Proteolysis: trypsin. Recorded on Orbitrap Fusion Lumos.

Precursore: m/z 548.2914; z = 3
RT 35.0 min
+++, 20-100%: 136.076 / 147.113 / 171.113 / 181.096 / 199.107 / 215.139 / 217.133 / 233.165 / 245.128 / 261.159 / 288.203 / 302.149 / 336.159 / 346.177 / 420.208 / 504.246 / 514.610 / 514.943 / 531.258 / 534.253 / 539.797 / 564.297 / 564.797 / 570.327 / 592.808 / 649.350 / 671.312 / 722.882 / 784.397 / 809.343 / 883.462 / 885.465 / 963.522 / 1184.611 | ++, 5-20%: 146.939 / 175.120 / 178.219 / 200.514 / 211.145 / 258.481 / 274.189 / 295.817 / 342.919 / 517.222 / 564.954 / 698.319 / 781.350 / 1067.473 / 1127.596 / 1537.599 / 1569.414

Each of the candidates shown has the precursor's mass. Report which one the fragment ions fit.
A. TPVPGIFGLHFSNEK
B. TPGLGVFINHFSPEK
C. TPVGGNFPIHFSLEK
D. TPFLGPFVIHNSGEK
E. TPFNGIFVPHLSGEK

D
The number of matched b and y ions is 3 for A, 3 for B, 4 for C, 15 for D and 6 for E.

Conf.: secure, 99%
Marked peaks: 147.113 (y1 +K) | 420.208 (y4 +SGE) | 534.253 (y5 +N) | 671.312 (y6 +H) | 336.159 (y6^2) | 784.397 (y7 +I) | 883.462 (y8 +V) | 1127.596 (y10 +PF) | 564.297 (y10^2) | 1184.611 (y11 +G) | 592.808 (y11^2) | 649.350 (y12^2 +L) | 722.882 (y13^2 +F) | 514.610 (y14^3 +P) | 199.107 (b2 +TP) | 346.177 (b3 +F) | 517.222 (y5-17) | 181.096 (b2-18) | 171.113 (a2) | 217.133 (PF-28 internal) | 233.165 (FL-28 internal) | 245.128 (PF internal) | 261.159 (FL internal) | 302.149 (GPF internal) | 514.943 (y14^3 iso1)